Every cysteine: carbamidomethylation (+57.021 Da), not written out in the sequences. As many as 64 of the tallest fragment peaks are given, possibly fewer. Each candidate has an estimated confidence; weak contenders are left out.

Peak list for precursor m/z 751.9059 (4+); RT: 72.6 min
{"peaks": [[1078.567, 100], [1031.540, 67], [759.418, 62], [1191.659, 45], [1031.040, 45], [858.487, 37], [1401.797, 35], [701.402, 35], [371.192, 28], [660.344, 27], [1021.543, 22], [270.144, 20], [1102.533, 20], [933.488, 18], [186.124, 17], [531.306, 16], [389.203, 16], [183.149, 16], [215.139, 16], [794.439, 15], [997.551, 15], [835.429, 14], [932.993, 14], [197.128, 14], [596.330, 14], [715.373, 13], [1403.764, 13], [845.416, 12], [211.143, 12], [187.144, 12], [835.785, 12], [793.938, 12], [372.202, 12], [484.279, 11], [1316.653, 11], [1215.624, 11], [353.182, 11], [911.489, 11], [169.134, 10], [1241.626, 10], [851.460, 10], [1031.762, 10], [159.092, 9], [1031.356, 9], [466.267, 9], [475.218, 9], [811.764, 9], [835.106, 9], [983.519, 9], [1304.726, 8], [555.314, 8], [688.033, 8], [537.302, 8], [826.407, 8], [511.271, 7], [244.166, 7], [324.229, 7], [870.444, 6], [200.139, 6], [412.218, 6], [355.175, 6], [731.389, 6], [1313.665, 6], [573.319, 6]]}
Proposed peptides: {"SSITLAWGKPVYDGGAPIIGYVVEMRPK": "99%"}
Modified residues: none
Monoisotopic mass: 3003.5892 Da
Precursor error: +1.8 ppm
Protein: Titin (Ttn, A2ASS6)
Location: 20300-20327
Species: Mus musculus
Explained peaks:
244.17,y2
531.31,y4
660.34,y5
858.49,y7
1021.54,y8
511.27,y8++
1078.57,y9
1191.66,y10
596.33,y10++
1304.73,y11
1401.80,y12
701.40,y12++
793.94,y15++
851.46,y16++
932.99,y17++
1031.04,y19++
835.11,y23+++
389.20,b4
573.32,b6
759.42,b7
270.14,b3-H2O
371.19,b4-H2O
484.28,b5-H2O
555.31,b6-H2O
983.52,b20-H2O++
169.13,internal PV-CO
183.15,internal PI-CO
186.12,internal GK
187.14,internal IT-CO
197.13,internal PV
211.14,internal PI
215.14,internal IT
324.23,internal PII
372.20,internal WGK
475.22,internal PVYD
159.09,imm. W
794.44,y15++ isotope
933.49,y17++ isotope
1031.54,y19++ isotope

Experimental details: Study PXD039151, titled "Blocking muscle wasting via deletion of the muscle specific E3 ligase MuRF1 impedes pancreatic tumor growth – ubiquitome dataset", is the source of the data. The material is from Mus musculus. Tibialis anterior muscles pooled per group (3-6 mice), proteins extracted and trypsin digested, diGly (K-ε-GG) peptides enriched with the PTMScan Ubiquitin Remnant Motif kit, LC-MS/MS on Orbitrap Fusion Lumos. Sample details: material: tibialis anterior muscle (pooled); extract: diGly (K-ε-GG) ubiquitin remnant peptide enrichment. Enzyme used for proteolysis: trypsin. Fragmentation was carried out by HCD, with Orbitrap Fusion Lumos as the instrument.